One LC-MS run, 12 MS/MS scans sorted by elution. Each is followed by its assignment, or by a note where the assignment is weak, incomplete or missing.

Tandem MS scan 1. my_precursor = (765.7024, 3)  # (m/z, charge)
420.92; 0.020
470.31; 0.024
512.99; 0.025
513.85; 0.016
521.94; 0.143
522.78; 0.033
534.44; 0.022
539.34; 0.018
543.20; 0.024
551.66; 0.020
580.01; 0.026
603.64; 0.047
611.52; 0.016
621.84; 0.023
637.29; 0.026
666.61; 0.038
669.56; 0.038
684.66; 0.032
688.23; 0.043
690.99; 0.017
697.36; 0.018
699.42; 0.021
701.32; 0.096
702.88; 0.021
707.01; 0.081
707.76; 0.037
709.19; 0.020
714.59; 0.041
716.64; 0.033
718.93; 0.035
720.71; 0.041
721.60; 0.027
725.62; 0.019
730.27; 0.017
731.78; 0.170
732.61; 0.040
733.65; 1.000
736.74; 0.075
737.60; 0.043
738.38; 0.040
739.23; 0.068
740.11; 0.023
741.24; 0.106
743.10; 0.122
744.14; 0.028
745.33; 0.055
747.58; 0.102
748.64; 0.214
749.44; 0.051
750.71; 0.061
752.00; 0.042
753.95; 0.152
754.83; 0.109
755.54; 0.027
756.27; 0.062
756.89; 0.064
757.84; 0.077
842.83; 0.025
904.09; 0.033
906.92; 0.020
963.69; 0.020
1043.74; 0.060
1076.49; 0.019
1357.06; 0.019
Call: unidentified

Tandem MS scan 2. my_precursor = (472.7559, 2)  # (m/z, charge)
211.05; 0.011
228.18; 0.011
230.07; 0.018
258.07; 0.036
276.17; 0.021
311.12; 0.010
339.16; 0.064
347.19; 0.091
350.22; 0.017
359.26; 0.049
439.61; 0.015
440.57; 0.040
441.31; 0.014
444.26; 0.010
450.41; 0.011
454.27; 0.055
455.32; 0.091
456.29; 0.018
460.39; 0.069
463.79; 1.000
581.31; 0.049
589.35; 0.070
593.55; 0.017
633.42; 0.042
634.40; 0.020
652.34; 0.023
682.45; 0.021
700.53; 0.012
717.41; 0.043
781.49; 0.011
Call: QVQELAEK
Match probability: 95%
Competing matches: none found
Error: -0.2 ppm
Share of listed intensity explained: 77%
Bond coverage: 5 of 7
Interpreted peaks:
258.07 y2-H2O
276.17 y2
339.16 b3-NH3
347.19 y3
359.26 y6^2+
460.39 y4
463.79 prec-H2O^2+
581.31 b5-NH3
589.35 y5
652.34 b6-NH3
717.41 y6

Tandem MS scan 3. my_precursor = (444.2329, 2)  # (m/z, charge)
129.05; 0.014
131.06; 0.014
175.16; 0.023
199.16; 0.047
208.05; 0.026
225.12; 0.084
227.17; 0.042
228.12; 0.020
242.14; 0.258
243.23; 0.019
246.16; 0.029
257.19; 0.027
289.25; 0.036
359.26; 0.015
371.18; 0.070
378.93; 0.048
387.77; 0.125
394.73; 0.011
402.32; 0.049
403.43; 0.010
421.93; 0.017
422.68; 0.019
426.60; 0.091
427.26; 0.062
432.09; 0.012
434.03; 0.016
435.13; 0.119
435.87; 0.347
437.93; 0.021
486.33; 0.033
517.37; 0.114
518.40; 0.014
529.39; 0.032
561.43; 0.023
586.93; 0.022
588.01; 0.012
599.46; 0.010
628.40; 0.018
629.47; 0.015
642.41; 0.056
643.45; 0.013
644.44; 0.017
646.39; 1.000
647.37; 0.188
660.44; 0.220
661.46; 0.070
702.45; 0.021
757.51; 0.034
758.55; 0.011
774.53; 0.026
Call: LQEDINR
Match probability: 95%
Competing matches: none found
Error: +0.5 ppm
Share of listed intensity explained: 61%
Bond coverage: 6 of 6
Interpreted peaks:
175.16 y1
225.12 b2-NH3
242.14 b2
289.25 y2
371.18 b3
387.77 y6^2+
402.32 y3
403.43 y3 iso1
435.13 prec-H2O^2+
486.33 b4
517.37 y4
518.40 y4 iso1
646.39 y5
647.37 y5 iso1
757.51 y6-NH3
758.55 y6-NH3 iso1
774.53 y6

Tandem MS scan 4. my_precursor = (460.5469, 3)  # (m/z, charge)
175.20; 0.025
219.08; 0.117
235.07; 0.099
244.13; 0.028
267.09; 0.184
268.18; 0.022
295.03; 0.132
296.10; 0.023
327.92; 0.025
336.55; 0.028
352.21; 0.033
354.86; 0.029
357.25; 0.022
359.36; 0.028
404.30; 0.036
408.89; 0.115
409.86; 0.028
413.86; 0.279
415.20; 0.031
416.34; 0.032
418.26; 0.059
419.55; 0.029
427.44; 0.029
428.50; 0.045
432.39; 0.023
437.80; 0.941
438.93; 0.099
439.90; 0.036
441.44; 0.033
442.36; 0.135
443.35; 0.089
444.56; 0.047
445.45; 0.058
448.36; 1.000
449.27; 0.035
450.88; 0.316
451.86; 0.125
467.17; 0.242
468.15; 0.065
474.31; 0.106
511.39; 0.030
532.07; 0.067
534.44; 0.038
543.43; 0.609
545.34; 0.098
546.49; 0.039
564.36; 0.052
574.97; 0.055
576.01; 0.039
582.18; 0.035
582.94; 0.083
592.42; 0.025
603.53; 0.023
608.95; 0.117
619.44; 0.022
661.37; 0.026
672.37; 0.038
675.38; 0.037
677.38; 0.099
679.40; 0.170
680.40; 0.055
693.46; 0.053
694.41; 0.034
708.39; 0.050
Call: YMGDPHSGSTSIK
Match probability: 95%
Competing matches: none found
Error: +0.1 ppm
Share of listed intensity explained: 39%
Bond coverage: 8 of 12
Interpreted peaks:
295.03 b2
352.21 b3
408.89 y8^2+
448.36 y4
467.17 b4
468.15 b4 iso1
543.43 y11^2+
564.36 b5
592.42 y6
608.95 y12^2+
679.40 y7
680.40 y7 iso1

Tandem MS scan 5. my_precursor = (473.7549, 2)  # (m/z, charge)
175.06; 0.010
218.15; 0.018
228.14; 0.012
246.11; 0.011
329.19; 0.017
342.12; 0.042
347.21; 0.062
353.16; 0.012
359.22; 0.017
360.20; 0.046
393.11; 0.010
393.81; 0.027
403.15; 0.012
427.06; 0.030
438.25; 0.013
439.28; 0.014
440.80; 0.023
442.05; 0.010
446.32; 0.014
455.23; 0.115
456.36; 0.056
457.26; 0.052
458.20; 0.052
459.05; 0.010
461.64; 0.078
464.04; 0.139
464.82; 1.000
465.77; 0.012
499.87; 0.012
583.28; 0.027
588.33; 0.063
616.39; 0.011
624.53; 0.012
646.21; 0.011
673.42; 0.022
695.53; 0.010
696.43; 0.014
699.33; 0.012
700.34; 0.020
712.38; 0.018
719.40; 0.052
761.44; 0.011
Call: QVMLQEAK
Match probability: 65%
Competing matches: none found
Interpreted peaks:
342.12 b3-NH3
347.21 y3
360.20 y6^2+
455.23 b4-NH3
464.82 prec-H2O^2+
583.28 b5-NH3
588.33 y5
719.40 y6

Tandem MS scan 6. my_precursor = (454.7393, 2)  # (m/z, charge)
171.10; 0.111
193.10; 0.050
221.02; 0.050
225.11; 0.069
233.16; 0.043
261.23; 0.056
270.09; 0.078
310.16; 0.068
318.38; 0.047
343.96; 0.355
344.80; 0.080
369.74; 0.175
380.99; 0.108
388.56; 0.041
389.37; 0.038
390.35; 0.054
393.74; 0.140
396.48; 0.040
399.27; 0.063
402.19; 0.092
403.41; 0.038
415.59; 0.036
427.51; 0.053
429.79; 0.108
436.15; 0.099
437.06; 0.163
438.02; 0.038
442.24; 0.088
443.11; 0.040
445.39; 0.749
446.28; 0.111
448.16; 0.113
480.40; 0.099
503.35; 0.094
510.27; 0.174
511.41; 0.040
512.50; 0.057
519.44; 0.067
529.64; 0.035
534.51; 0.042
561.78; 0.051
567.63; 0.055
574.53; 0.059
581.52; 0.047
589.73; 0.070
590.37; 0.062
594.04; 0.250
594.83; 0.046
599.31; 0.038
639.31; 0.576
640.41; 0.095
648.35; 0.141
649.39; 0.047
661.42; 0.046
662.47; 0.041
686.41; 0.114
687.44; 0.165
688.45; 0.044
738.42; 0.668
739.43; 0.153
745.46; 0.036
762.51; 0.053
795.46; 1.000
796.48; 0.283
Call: IGVEEAYK
Match probability: 98%
Competing matches: none found
Error: -1.2 ppm
Share of listed intensity explained: 52%
Bond coverage: 6 of 7
Interpreted peaks:
171.10 b2
310.16 y2
369.74 y6^2+
399.27 b4
445.39 prec-H2O^2+
510.27 y4
511.41 y4 iso1
599.31 b6
639.31 y5
640.41 y5 iso1
738.42 y6
739.43 y6 iso1
762.51 b7
795.46 y7
796.48 y7 iso1

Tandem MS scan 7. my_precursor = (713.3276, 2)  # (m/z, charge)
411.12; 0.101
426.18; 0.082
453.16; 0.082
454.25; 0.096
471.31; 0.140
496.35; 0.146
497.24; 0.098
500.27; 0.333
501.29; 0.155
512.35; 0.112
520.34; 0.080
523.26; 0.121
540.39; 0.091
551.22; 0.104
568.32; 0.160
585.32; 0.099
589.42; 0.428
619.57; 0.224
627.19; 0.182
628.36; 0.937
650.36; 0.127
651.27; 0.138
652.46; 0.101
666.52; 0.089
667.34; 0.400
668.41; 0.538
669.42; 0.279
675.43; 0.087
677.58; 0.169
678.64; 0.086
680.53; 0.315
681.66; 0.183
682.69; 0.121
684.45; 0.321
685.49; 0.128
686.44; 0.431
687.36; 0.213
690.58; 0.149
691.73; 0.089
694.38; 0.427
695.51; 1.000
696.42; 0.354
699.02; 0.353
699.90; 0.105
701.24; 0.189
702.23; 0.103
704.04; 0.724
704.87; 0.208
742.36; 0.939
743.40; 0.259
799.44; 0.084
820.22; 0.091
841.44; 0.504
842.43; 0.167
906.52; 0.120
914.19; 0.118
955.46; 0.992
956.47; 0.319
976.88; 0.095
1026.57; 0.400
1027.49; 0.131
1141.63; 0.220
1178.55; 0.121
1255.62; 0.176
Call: not identified

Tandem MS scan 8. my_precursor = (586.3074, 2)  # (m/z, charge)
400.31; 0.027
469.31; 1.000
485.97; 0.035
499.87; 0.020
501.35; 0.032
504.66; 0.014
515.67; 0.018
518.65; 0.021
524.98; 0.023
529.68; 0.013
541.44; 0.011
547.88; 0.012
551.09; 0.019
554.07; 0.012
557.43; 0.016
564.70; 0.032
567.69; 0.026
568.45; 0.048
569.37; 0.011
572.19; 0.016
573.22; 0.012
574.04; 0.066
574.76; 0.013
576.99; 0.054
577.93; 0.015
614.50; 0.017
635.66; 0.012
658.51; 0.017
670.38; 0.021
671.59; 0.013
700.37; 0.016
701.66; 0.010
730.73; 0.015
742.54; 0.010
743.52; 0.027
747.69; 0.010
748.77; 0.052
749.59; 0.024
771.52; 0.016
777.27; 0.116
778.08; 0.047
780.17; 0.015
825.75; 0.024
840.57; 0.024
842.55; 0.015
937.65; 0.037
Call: YAPPEIQTPR
Match probability: 65%
Competing matches: none found
Interpreted peaks:
469.31 y8^2+
501.35 y4
743.52 y6
840.57 y7
937.65 y8

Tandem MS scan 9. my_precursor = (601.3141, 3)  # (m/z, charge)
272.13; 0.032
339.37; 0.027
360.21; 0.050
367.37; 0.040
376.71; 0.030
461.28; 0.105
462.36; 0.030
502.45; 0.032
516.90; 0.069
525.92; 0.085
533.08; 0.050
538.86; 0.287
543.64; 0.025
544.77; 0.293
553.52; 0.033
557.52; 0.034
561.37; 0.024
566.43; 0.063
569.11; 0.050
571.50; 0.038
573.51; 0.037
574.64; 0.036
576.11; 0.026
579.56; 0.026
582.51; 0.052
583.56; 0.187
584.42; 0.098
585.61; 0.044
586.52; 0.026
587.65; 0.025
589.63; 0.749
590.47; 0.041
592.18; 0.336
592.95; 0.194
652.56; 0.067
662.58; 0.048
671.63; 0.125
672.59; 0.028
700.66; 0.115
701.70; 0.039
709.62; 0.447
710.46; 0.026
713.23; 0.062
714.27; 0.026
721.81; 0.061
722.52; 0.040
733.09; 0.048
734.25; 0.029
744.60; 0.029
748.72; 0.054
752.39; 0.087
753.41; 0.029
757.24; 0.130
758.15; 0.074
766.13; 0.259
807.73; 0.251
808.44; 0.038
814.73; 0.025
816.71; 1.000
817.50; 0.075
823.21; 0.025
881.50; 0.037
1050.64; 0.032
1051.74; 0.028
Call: none found

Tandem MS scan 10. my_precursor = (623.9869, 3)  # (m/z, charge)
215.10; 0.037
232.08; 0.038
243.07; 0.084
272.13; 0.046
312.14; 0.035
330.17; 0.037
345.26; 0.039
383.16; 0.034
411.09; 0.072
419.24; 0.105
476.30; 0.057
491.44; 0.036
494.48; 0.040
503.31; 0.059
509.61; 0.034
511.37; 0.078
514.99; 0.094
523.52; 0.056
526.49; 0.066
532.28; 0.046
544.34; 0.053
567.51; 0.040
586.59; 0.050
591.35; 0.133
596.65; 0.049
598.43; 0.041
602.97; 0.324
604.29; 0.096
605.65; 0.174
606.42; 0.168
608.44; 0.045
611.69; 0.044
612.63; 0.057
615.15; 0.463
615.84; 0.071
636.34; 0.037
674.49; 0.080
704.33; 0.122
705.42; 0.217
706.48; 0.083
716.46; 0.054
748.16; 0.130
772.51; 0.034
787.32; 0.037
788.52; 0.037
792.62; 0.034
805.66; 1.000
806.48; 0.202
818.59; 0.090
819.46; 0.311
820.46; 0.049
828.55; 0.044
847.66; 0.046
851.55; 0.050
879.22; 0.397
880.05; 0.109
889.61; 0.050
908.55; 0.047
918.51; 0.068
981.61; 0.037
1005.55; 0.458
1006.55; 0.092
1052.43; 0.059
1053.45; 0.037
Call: no peptide assigned

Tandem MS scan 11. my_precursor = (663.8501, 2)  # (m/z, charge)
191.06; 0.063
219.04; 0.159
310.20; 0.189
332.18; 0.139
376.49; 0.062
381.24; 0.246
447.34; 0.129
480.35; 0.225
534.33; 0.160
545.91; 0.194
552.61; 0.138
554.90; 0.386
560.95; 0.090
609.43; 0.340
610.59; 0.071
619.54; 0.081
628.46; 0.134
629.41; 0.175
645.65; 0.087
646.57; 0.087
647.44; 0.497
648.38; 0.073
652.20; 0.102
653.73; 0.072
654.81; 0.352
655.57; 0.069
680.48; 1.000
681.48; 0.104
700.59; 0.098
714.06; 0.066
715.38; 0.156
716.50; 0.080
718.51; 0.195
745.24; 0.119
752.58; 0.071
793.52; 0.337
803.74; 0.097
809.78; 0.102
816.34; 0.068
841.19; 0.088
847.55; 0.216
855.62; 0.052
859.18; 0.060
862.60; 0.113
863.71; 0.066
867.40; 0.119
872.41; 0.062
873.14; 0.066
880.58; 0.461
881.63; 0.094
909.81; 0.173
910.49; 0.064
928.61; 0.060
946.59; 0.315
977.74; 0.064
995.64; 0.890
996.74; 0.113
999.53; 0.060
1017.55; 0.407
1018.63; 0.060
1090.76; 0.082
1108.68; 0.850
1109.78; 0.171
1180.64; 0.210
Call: none found

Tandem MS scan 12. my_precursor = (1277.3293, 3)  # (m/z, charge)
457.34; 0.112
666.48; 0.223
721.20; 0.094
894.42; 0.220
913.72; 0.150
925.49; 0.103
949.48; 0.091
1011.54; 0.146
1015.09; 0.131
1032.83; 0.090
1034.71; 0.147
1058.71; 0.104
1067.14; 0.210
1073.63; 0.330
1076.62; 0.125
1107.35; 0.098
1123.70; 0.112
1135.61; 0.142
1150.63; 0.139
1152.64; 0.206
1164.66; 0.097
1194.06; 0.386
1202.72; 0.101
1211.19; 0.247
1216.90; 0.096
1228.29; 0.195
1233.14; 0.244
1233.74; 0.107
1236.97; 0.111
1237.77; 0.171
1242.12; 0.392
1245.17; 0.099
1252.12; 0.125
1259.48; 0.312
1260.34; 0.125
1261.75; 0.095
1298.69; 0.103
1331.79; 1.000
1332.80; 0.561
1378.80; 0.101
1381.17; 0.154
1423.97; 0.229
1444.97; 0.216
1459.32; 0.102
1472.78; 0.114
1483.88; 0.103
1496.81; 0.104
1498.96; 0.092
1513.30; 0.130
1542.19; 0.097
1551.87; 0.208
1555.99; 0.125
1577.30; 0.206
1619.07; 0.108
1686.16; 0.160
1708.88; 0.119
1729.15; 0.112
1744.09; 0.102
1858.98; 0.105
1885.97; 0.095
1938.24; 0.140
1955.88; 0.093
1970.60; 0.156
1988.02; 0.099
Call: no reliable match

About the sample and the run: The sample: run type: fraction series; organism: Methanosaeta and Candidatus Velamenicoccus archaeovorus (enrichment culture); material: cells; medium: methanogenic medium with limonene as carbon source; fraction: gel slice 10. Peptides were generated by digestion with trypsin. These are CID spectra acquired on LTQ Orbitrap Velos. Low-resolution MS/MS; allow 0.5 m/z on fragment masses.